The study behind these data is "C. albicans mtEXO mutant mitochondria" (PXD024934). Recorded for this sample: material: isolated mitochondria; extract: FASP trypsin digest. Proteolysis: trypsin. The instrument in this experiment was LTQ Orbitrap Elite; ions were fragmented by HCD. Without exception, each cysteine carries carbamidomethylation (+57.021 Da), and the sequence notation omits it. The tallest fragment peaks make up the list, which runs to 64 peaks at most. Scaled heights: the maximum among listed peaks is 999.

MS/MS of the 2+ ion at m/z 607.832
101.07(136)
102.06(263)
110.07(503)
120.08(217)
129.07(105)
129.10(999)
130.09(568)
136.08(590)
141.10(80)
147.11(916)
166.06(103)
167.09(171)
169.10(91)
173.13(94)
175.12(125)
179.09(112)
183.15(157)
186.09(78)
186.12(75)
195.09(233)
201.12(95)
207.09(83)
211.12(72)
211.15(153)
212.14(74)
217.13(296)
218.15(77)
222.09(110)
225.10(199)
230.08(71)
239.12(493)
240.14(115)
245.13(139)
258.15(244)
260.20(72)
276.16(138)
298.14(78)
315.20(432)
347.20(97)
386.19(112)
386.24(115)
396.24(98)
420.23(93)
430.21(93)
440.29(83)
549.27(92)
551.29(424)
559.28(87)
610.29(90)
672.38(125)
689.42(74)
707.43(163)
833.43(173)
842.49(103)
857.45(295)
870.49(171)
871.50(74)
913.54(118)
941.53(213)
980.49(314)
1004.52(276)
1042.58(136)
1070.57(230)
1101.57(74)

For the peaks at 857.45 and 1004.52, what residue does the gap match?
A residue mass of 147.07, that of phenylalanine (F), matches the observed gap of 147.07.

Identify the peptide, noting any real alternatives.
- IPFGQSQAAPAK - 99%

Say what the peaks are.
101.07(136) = Q immonium
102.06(263) = n/a
110.07(503) = n/a
120.08(217) = F immonium
129.07(105) = n/a
129.10(999) = y1-H2O
130.09(568) = y1-NH3
136.08(590) = n/a
141.10(80) = n/a
147.11(916) = y1
166.06(103) = n/a
167.09(171) = n/a
169.10(91) = n/a
173.13(94) = n/a
175.12(125) = n/a
179.09(112) = n/a
183.15(157) = a2
186.09(78) = n/a
186.12(75) = n/a
195.09(233) = n/a
201.12(95) = y2-NH3
207.09(83) = n/a
211.12(72) = n/a
211.15(153) = b2
212.14(74) = n/a
217.13(296) = n/a
218.15(77) = y2
222.09(110) = n/a
225.10(199) = n/a
230.08(71) = n/a
239.12(493) = n/a
240.14(115) = int(AAP)
245.13(139) = n/a
258.15(244) = n/a
260.20(72) = n/a
276.16(138) = n/a
298.14(78) = n/a
315.20(432) = y3
347.20(97) = n/a
386.19(112) = n/a
386.24(115) = y4
396.24(98) = n/a
420.23(93) = n/a
430.21(93) = int(PFGQ)
440.29(83) = n/a
549.27(92) = n/a
551.29(424) = y11++
559.28(87) = n/a
610.29(90) = n/a
672.38(125) = y7
689.42(74) = n/a
707.43(163) = n/a
833.43(173) = n/a
842.49(103) = n/a
857.45(295) = y9
870.49(171) = n/a
871.50(74) = n/a
913.54(118) = n/a
941.53(213) = n/a
980.49(314) = b10-NH3
1004.52(276) = y10
1042.58(136) = n/a
1070.57(230) = n/a
1101.57(74) = y11

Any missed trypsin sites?
No site was missed.

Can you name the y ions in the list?
y1, y2, y3, y4, y7, y9, y10 and y11.

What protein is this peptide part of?
Uncharacterized protein (CAALFM_C207540WA, A0A1D8PI37), residues 97 to 108.